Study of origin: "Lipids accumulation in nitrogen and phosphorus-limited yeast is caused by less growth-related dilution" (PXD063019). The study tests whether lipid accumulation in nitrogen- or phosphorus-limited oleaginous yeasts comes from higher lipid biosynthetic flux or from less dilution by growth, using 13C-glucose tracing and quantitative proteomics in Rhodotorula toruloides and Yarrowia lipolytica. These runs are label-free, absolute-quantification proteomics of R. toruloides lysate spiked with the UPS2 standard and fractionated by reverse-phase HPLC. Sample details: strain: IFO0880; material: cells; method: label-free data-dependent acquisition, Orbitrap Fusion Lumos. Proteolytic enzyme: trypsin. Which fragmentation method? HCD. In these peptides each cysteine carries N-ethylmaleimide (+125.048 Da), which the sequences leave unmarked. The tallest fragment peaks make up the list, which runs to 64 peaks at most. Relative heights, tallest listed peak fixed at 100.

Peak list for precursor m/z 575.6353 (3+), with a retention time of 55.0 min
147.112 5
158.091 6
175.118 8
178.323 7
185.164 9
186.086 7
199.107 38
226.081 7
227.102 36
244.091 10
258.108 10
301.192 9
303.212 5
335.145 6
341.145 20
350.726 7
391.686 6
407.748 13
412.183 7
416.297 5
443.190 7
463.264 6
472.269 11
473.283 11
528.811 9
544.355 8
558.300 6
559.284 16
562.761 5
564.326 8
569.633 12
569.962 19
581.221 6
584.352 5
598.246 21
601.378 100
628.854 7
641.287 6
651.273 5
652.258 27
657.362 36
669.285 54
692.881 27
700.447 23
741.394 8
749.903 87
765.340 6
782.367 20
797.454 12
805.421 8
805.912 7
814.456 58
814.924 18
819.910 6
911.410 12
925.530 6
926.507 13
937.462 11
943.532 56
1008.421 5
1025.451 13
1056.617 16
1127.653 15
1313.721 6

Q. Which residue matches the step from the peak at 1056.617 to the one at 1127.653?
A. Here the gap is 71.036, a match for alanine (A) with its residue mass of 71.037.

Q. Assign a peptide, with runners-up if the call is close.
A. PENAGEAIENVGQLRK (confident, 99%)

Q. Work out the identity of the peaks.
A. 601.378 -> y5 | 749.903 -> y14²⁺ | 943.532 -> y8 | 669.285 -> b7 | 199.107 -> a2 | 227.102 -> b2 | 657.362 -> y12²⁺ | 652.258 -> b7-NH3 | 692.881 -> y13²⁺ | 700.447 -> y6 | 598.246 -> b6 | 782.367 -> b8 | 341.145 -> b3 | 569.962 -> parent-NH3³⁺ | 1056.617 -> y9 | 1127.653 -> y10 | 1025.451 -> b10 | 926.507 -> y8-NH3 | 407.748 -> y7²⁺ | 569.633 -> parent-H2O³⁺ | 911.410 -> b9 | 472.269 -> y8²⁺ | 244.091 -> internal EN | 258.108 -> internal AGE | 301.192 -> y5²⁺ | 528.811 -> y9²⁺ | 544.355 -> y4 | 741.394 -> y14-NH3²⁺ | 805.421 -> y15-H2O²⁺ | 564.326 -> y10²⁺ | 226.081 -> internal EN-H2O | 412.183 -> b4 | 186.086 -> internal NA | 350.726 -> y6²⁺ | 628.854 -> y11²⁺ | 805.912 -> y15-NH3²⁺ | 581.221 -> b6-NH3 | 765.340 -> b8-NH3 | 1313.721 -> y12 | 463.264 -> y8-H2O²⁺ | 158.091 -> internal NA-CO | 641.287 -> a7 | 651.273 -> b7-H2O | 584.352 -> y5-NH3 | 147.112 -> y1 | 1008.421 -> b10-NH3 | 303.212 -> y2 | 416.297 -> y3

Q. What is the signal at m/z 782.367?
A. At m/z 782.367: b8, corresponding to the first 8 residues (PENAGEAI), charge 1+.

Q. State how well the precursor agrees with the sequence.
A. The deviation from the calculated m/z of 575.6357 is -0.7 ppm.

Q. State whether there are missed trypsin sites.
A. 1 skipped, after R15.

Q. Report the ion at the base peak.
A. The peak at m/z 601.378 comes from y5, that is, the last 5 residues (GQLRK), charge 1+.